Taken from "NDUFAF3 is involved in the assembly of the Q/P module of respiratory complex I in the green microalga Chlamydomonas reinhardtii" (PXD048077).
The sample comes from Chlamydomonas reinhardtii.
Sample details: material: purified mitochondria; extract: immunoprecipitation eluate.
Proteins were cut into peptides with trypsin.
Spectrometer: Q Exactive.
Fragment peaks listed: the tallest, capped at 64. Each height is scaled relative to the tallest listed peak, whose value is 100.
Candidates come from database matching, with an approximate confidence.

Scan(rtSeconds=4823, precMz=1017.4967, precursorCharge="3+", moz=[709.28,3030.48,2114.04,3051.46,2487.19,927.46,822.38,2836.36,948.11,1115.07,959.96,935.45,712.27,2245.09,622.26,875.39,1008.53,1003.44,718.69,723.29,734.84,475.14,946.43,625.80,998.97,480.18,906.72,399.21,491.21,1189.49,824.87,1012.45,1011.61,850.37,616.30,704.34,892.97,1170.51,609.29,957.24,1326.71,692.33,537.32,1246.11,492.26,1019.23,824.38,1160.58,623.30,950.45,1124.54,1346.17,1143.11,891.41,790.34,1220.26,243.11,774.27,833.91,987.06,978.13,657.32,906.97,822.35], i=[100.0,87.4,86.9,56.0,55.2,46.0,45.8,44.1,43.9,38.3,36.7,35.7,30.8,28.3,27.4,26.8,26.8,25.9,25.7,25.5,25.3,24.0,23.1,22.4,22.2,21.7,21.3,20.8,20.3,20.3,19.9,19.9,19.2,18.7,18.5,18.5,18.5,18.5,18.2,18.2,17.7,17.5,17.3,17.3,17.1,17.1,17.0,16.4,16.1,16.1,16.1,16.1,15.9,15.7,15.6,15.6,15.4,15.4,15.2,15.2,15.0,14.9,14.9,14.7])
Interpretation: VLYDAEISQIHQSVTDTN(+0.98)VILSMDNSR selected as M+1
Certainty: speculative, 30%
Could also be: VLYDAEISQIHQ(+0.98)SVTDTNVILSMDNSR selected as M+1 [speculative, 10%]; VLYDAEISQIHQ(+0.98)SVTDTN(+0.98)VILSMDNSR [speculative, 10%]; VLYDAEISQ(+0.98)IHQSVTDTN(+0.98)VILSMDNSR [speculative, 5%]
Measured neutral mass: 3049.468 Da (M+1 peak)
Labelled peaks under the best match: 491.21: y4 | 622.26: y5 +M | 709.28: y6 +S | 822.38: y7 +L | 935.45: y8 +I | 625.80: y11^2 +TN(+0.98)V | 946.43: y25^3 | 950.45: y17-H2O^2 | 833.91: b15-H2O^2